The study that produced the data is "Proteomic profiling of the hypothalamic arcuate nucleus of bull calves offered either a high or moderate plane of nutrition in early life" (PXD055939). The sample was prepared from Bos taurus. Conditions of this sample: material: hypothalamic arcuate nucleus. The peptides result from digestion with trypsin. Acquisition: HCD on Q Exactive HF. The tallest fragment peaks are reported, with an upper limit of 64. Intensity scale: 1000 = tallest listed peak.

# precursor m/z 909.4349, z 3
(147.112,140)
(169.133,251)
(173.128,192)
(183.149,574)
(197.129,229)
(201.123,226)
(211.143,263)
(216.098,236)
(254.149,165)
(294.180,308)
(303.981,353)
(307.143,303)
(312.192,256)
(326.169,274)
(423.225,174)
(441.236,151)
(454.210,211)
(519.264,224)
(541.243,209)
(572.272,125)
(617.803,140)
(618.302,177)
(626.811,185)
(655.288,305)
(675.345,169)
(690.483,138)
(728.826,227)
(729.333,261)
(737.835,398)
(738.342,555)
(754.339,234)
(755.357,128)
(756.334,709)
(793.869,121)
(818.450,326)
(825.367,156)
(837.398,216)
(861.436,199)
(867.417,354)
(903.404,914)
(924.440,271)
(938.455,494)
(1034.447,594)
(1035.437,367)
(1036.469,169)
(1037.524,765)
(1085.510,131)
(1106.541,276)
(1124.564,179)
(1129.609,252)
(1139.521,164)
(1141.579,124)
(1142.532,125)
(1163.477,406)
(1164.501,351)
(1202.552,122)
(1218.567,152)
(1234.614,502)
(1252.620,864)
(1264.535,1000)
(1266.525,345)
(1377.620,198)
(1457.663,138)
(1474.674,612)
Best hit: ISAEDTHLAVSQPLTEMFTNSFC(+57.02)K
P(correct): 0.99
Other candidates: none found
PTMs: carbamidomethylation on C23
Elemental formula: C118H184N30O40S2
Calculated monoisotopic mass: 2725.2728 Da
Error: +3.7 ppm
Matched intensity: 73%
Cleavages seen: 18 of 23
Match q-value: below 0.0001
Source protein: Small glutamine-rich tetratricopeptide repeat-containing protein beta (SGTB, E1BN39)
Location: 45-68
Protein's organism: Bos taurus
Measured neutral mass: 2725.283 Da
Stretches of unproven order: I1-S2, A3-H7
Peaks accounted for: y1 = 147.112, a2 = 173.128, internal PL-CO = 183.149, b2 = 201.123, internal PL = 211.143, internal SQ = 216.098, b3-H2O = 254.149, internal PLT-H2O = 294.180, y2 = 307.143, internal PLT = 312.192, internal PLTE = 441.236, y3 = 454.210, b10^2+ = 519.264, y4 = 541.243, internal PLTEM = 572.272, b12-H2O^2+ = 617.803, b12-NH3^2+ = 618.302, b12^2+ = 626.811, y5 = 655.288, b13^2+ = 675.345, y12-H2O^2+ = 728.826, y12-NH3^2+ = 729.333, y12^2+ = 737.835, y12^2+ 13C = 738.342, b7 = 754.339, y6 = 756.334, b8 = 867.417, y7 = 903.404, b9 = 938.455, y8 = 1034.447, b10 = 1037.524, b11-H2O = 1106.541, b11 = 1124.564, y9 = 1163.477, b12-H2O = 1234.614, b12 = 1252.620, y10 = 1264.535, y11 = 1377.620, y12-NH3 = 1457.663, y12 = 1474.674